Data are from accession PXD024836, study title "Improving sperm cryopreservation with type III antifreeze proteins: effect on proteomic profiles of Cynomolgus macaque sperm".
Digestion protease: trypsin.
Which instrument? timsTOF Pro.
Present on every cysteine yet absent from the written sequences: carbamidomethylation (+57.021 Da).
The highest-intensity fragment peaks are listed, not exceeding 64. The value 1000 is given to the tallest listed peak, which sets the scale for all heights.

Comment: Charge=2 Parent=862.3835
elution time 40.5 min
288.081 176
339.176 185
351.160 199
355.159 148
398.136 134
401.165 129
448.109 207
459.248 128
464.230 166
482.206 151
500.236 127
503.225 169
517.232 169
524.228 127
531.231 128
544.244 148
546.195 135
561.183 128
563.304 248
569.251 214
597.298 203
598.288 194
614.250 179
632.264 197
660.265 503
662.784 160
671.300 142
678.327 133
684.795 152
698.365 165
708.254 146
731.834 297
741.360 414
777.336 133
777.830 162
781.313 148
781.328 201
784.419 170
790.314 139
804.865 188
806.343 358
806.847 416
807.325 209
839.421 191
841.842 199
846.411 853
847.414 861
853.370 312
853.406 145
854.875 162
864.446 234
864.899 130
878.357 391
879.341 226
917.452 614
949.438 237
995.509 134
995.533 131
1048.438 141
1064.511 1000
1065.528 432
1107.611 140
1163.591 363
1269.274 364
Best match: LGDN(deam)CVFAPADVTSEK - 0.95
Mods: deamidation on N4 | Monoisotopic mass: 1722.7771 Da | Precursor error: -14.3 ppm | Matched intensity: 44% | Bond coverage: 9 of 15 | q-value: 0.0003 | Stretches of unproven order: L1-G2, D3-N4, P9-A10, T13-K16
Ions assigned: y4 at 464.230 | y5 at 563.304 | y6 at 678.327 | y8 at 846.411 | y9 at 917.452 | y10 at 1064.511 | y11 at 1163.591 | y14++ at 777.336 | b4 at 401.165 | b5 at 561.183 | b6 at 660.265 | b7 at 807.325 | b8 at 878.357 | b7-NH3 at 790.314 | a6 at 632.264 | precursor-H2O++ at 853.406 | GDN(deam) internal at 288.081 | APAD internal at 355.159 | GDN(deam)C internal at 448.109 | y8 iso1 at 847.414